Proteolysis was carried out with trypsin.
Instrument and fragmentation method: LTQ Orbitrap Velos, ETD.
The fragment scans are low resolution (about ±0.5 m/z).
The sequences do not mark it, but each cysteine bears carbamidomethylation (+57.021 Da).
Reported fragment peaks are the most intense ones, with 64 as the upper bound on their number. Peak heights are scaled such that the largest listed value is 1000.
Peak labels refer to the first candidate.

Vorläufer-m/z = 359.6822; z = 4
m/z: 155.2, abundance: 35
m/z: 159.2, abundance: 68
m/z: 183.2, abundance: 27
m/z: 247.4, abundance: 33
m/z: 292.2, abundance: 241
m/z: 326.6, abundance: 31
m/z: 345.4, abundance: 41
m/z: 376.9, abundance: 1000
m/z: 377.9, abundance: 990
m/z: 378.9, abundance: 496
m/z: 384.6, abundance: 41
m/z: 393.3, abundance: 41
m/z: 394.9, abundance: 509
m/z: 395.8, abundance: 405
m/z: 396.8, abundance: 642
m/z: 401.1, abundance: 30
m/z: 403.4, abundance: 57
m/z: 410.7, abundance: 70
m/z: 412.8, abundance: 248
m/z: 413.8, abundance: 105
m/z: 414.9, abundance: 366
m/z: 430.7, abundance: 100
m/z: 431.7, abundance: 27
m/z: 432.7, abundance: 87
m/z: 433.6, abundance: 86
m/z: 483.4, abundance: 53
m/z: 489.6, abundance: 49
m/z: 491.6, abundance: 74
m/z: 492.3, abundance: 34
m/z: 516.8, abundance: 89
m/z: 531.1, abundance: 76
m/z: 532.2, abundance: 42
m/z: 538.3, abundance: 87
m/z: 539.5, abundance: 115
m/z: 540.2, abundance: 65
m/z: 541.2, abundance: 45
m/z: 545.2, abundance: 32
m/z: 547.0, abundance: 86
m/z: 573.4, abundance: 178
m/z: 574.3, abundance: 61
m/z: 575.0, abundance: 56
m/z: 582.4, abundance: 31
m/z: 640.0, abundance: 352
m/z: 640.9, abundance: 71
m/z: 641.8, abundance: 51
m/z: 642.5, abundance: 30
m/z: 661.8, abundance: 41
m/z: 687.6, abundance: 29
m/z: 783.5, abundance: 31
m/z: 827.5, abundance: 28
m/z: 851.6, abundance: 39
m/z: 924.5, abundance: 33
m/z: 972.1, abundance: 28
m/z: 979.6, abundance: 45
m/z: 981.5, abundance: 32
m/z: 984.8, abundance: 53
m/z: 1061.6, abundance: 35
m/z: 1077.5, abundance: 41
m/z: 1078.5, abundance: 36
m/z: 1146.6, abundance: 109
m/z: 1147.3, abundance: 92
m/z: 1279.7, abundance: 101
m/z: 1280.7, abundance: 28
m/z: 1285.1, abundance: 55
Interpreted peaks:
159.2 z1 +R
155.2 c1 +H
292.2 c2 +H
432.7 c7²⁺
547.0 c9²⁺ +LD
640.0 c11²⁺ +DA
573.4 z5 or z10²⁺
Match: HHYSKPPLDDAR
Reliability: fairly high
Competing matches: none found
PTMs: none
Formula: C63H94N20O19
Monoisotopic mass: 1434.7004 Da
Intensity explained: 13%
Bonds covered: 5 of 11